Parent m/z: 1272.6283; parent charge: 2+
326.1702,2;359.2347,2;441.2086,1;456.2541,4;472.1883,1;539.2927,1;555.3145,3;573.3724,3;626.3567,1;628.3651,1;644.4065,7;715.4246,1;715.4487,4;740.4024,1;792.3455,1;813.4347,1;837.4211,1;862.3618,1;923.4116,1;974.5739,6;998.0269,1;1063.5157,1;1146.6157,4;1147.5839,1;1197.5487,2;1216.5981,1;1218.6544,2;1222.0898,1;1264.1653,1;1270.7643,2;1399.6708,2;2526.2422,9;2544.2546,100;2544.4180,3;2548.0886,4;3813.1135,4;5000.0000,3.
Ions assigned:
359.2347 y3
456.2541 b4
555.3145 b5
573.3724 y5
626.3567 b6
644.4065 y6
715.4487 y7
740.4024 b7
837.4211 b8-NH3
974.5739 y10
1146.6157 y12
2544.2546 prec
Candidates, best first:
1) LVQDVANNTNEEAGDGTTAATILAR	0.90
Modified residues: none; Molecular formula: C104H174N32O42; Calculated mass: 2543.2463 Da; Error: -1.7 ppm; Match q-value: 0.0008; Residues the ladder does not order: L1-D4, N8-A13, G14-D15, G16-T18, T21-I22, L23-R25

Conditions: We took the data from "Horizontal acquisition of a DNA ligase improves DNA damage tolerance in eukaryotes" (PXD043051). Source organism: Adineta vaga. The sample: material: whole animal soluble protein extract. Proteins were proteolysed with trypsin. Mass spectrometer: timsTOF Pro.